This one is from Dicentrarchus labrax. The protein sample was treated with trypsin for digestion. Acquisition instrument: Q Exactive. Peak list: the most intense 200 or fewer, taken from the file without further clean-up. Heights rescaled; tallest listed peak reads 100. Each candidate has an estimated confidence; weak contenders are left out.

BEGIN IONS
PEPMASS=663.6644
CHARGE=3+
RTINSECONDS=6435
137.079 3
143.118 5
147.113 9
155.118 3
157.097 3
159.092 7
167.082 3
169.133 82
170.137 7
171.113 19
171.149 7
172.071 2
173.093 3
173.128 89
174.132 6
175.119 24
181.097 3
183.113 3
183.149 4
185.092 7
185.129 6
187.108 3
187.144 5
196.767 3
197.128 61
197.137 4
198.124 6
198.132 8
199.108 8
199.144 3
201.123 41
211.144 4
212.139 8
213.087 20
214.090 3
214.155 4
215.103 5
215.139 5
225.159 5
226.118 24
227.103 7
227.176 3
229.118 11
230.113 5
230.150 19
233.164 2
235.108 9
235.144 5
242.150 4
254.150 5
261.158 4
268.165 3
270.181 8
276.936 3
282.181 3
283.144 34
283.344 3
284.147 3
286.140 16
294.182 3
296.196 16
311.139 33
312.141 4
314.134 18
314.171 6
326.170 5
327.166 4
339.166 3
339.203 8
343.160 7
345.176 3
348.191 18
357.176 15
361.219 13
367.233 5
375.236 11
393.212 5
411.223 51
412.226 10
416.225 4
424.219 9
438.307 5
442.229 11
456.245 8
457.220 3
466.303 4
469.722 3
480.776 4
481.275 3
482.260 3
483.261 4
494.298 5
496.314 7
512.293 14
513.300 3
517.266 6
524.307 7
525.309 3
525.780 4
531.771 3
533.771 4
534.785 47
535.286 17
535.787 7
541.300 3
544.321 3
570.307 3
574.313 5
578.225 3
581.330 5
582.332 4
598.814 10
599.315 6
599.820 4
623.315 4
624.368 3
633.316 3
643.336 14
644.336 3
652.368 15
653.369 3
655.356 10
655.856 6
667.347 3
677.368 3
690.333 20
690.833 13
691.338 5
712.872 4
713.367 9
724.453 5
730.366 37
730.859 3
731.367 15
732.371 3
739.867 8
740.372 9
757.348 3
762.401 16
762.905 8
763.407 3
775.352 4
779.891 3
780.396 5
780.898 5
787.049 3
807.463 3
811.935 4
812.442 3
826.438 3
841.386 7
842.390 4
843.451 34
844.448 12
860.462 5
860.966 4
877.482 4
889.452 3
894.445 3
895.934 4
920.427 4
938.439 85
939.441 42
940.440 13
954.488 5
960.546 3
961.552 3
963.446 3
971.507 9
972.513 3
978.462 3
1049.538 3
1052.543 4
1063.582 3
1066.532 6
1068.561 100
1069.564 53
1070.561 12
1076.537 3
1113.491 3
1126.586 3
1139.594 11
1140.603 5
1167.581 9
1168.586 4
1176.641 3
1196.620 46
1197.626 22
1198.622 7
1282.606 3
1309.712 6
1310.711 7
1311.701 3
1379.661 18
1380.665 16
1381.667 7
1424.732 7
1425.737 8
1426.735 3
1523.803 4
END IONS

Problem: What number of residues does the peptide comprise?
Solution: 17 amino acid residues.

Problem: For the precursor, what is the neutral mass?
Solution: First m/z − 1.00728, then × 3: 1987.971 Da.

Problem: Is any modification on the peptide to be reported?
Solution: Modifications to report: none.

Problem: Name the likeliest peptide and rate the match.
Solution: SIFYVPDTKPSMFDVSR (99%)

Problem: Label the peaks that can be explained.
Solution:
175.119  y1
361.219  y3
623.315  y5
841.386  y7
938.439  y8
469.722  y8++
1066.532  y9
533.771  y9++
1167.581  y10
1282.606  y11
1379.661  y12
690.333  y12++
739.867  y13++
201.123  b2
348.191  b3
230.113  y4-NH3++
920.427  y8-H2O
183.113  b2-H2O
517.266  b9-H2O++
173.128  a2
314.134  int. PDT
327.166  int. DTK-H2O
345.176  int. DTK
424.219  int. IFY
442.229  int. PDTK
578.225  int. PSMFD
174.132  a2 isotope
690.833  y12++ isotope
691.338  y12++ 2nd isotope
740.372  y13++ isotope
842.390  y7 isotope
939.441  y8 isotope
940.440  y8 2nd isotope
1168.586  y10 isotope
1380.665  y12 isotope
1381.667  y12 2nd isotope
Probably co-isolated: LGVPVVDIGAPQLSMHSIR/3 at m/z 663.70, with b2 171.113, b3 270.181, b4 367.233, y3 375.236, b5 466.303, y4 512.293, y5 643.336, y6 730.366, y7 843.451, y8 971.507, y9 1068.561, y10 1139.594, y11 1196.620, y13 1424.732, y14 1523.803